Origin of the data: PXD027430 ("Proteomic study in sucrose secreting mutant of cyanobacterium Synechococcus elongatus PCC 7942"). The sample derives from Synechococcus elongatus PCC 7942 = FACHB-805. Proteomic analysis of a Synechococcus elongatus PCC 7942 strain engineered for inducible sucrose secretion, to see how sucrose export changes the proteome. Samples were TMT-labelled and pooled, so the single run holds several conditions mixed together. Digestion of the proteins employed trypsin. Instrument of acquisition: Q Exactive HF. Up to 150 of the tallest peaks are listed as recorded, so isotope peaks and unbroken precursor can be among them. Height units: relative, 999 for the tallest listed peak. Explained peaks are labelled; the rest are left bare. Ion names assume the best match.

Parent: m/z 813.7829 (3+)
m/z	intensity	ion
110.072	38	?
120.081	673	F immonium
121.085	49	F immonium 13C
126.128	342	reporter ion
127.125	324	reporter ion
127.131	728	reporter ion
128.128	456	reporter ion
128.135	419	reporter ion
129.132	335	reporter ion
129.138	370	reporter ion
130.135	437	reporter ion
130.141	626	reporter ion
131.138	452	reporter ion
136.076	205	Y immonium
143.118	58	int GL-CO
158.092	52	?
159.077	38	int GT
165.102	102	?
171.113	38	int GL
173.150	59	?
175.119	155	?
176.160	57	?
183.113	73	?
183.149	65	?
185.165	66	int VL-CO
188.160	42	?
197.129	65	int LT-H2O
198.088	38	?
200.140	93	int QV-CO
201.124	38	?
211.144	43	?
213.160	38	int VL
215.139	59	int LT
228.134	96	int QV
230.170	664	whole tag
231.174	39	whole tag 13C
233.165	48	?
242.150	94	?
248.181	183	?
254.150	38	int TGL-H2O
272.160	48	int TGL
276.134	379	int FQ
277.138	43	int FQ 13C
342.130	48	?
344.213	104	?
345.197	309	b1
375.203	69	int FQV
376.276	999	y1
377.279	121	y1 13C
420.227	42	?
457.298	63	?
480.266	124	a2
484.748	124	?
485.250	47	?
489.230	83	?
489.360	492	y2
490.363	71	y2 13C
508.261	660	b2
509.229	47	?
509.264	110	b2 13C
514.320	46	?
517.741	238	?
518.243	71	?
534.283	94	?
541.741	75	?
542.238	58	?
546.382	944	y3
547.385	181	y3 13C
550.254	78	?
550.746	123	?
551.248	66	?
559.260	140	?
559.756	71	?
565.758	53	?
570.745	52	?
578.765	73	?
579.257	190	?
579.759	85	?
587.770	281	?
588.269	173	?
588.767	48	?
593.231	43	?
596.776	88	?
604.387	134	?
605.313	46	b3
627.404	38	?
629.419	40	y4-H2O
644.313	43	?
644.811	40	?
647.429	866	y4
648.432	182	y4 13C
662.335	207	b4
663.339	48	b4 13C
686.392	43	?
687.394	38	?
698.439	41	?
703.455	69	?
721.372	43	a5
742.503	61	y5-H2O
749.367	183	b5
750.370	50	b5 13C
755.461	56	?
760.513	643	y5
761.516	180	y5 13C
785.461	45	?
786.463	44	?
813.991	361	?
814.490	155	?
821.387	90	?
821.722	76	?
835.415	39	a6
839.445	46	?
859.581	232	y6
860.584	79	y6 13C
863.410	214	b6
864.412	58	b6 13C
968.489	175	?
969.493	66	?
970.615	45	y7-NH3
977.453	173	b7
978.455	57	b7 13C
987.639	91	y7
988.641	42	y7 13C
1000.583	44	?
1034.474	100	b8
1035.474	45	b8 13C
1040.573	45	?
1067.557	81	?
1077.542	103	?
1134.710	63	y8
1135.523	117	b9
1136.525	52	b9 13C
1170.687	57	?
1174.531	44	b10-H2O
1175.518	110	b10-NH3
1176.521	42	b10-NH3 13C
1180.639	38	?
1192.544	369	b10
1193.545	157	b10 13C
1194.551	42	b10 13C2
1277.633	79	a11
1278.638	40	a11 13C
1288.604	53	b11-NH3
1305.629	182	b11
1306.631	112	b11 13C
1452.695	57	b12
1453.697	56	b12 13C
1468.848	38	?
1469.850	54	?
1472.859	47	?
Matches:
1. (+229.16)-DYPGSNNGTGLFQVLTGLK(+229.16), 99%
Modifications: a TMT 6/10/11-plex tag on the N-terminus and a TMT 6/10/11-plex tag on K19
Monoisotopic mass: 2438.3211 Da
Mass error: +2.4 ppm
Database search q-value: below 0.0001
Neutral mass: 2438.327 Da
Order not fixed by the main ion series: none